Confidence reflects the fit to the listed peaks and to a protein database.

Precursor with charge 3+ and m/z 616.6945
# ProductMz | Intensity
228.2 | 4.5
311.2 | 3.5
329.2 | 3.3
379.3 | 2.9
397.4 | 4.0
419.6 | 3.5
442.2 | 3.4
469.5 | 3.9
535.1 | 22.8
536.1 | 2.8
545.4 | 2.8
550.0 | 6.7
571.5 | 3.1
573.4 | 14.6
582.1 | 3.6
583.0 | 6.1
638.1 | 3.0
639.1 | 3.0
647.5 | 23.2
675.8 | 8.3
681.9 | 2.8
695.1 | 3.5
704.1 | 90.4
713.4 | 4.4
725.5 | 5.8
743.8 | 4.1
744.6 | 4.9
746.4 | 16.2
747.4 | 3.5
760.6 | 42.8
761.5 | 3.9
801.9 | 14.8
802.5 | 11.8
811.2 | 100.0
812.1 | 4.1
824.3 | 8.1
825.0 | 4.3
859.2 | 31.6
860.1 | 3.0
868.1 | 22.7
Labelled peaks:
725.5 → y6
469.5 → y8^2
583.0 → y10^2
704.1 → y12^2
760.6 → y13^2
811.2 → y14^2
868.1 → y15^2
228.2 → b2
329.2 → b3
442.2 → b4
801.9 → y14-H2O^2
535.1 → y14-H2O^3
859.2 → y15-H2O^2
311.2 → b3-H2O
573.4 → y15-H2O^3 or y15-NH3^3
647.5 → y11^2 or b12^2
Candidate: INTILEQVVILGKHS[+27.9949]R [moderate] / INTILEQVVILGK[+27.9949]HSR [very low]
Observed mass: 1847.062 Da

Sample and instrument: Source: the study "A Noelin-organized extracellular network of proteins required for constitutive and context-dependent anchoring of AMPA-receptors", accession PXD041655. Organisms in this study: Mus musculus and Rattus norvegicus. Enzymatic digestion was performed using trypsin. Peptide fragmentation: CID. Low-resolution MS/MS; allow 0.5 m/z on fragment masses.